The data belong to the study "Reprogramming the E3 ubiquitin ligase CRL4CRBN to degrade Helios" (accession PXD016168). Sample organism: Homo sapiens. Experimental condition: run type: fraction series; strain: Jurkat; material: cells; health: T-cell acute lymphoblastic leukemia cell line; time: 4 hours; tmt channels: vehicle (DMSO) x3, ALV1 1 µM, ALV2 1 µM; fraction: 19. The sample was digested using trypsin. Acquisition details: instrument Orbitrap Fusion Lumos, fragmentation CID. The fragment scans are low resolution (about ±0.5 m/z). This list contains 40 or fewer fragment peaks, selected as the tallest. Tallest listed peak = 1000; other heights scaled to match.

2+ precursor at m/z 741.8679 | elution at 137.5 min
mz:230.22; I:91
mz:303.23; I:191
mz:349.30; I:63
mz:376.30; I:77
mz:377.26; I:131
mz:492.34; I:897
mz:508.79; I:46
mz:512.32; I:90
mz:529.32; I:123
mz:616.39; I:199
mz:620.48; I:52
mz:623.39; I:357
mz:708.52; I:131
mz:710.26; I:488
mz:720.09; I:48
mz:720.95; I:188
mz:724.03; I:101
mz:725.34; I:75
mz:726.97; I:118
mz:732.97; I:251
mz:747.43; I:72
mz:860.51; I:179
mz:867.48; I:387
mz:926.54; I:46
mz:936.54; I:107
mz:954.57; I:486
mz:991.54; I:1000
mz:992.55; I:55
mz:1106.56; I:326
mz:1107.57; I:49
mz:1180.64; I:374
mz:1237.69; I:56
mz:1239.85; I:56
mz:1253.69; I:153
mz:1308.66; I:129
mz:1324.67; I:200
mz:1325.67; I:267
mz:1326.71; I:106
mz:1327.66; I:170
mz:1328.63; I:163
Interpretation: (+229.16)-FDMLMSPEGAR (prob. 99%)
Mods: a TMT 6/10/11-plex tag on the N-terminus
Calculated monoisotopic mass: 1481.7210 Da
Error: +0.2 ppm
Matched intensity: 70%
From protein: Leucine-rich repeat-containing protein 20 (LRRC20, Q8TCA0)
Species: Homo sapiens
Order not shown by the fragments: P7-E8
Marked peaks: y3 303.23, a1 349.30, b1 377.26, b2 492.34, y5-NH3 512.32, y5 529.32, y6 616.39, b3 623.39, a4 708.52, prec-H2O 2+ 732.97, y7 747.43, y8 860.51, b5 867.48, a6 926.54, b6-H2O 936.54, b6 954.57, y9 991.54, y9 13C 992.55, y10 1106.56, y10 13C 1107.57, b8 1180.64, b9 1237.69, b10 1308.66